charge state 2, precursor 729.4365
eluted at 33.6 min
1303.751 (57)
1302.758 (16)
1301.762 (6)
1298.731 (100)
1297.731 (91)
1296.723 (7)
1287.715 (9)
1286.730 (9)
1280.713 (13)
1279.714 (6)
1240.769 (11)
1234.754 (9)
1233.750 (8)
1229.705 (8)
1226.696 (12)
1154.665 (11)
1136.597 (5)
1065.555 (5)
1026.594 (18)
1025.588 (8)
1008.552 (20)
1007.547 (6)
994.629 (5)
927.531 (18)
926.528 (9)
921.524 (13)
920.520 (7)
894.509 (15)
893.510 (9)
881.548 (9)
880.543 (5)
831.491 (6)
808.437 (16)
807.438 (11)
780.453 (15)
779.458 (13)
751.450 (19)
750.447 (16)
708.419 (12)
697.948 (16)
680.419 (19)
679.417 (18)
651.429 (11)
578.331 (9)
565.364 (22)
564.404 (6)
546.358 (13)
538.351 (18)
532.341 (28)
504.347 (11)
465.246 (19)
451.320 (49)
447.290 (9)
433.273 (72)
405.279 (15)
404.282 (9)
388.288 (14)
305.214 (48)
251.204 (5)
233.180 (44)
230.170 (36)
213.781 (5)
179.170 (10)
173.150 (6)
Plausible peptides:
* [+304.2071]-AGVFVDNK[+304.2071] (prob. 95%)
PTMs: a TMTpro tag on the N-terminus and a TMTpro tag on K8
Chemical formula: C54[13C]14H110N12[15N]4O18
Theoretical neutral mass: 1456.8535 Da
Precursor error: +3.4 ppm
Matched intensity: 27%
Bonds covered: 5 of 7
Protein match: Zinc finger E-box-binding homeobox 2 (ZEB2, O60315)
Residues: 625-632
Assignments:
| m/z | ion |
|---|---|
| 305.214 | cleaved tag |
| 405.279 | a2 |
| 433.273 | b2 |
| 451.320 | y1 |
| 504.347 | a3 |
| 532.341 | b3 |
| 565.364 | y2 |
| 679.417 | b4 |
| 779.458 | y4 |
| 893.510 | b6 |
| 926.528 | y5 |
| 1007.547 | b7 |
| 1025.588 | y6 |

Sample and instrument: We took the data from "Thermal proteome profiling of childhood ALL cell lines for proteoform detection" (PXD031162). In terms of species, the sample is from Homo sapiens. Experimental condition: material: cells; health: childhood B cell precursor acute lymphoblastic leukemia; extract: soluble protein after heat treatment; fraction: 56. Digestion of the proteins employed trypsin. Acquisition: HCD on Q Exactive HF.